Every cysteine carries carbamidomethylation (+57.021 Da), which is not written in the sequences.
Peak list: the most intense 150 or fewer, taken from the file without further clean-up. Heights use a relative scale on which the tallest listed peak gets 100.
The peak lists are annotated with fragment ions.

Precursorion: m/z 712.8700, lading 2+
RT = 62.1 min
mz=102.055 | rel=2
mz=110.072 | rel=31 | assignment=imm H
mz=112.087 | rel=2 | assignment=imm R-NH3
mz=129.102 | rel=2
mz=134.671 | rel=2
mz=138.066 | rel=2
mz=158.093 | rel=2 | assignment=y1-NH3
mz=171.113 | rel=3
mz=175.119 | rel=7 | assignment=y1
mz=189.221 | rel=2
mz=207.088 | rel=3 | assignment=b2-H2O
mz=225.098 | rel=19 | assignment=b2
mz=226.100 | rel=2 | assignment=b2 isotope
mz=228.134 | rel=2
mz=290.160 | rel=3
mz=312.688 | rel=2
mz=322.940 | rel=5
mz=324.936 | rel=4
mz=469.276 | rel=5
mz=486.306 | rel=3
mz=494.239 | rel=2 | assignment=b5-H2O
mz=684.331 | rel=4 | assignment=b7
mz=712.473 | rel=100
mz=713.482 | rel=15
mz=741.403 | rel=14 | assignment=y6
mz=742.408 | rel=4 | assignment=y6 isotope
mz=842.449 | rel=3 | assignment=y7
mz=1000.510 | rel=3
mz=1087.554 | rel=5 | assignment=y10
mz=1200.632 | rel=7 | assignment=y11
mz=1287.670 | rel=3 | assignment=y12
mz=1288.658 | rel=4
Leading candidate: HSLSSATPPPFQR
Probability correct: 0.99
Lower-ranked matches: none
Modifications: none; Calculated monoisotopic mass: 1423.7208 Da; Precursor error: +3.3 ppm; Cleavages seen: 6 of 12; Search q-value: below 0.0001; Protein's organism: Leishmania tarentolae; Measured neutral mass: 1423.725 Da; Order taken from the database: S4-A6, P8-Q12

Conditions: The study covers Leishmania tarentolae and Trypanosoma cruzi cruzi. The proteins had been digested by trypsin. The spectra come from Q Exactive, and fragmentation was by HCD.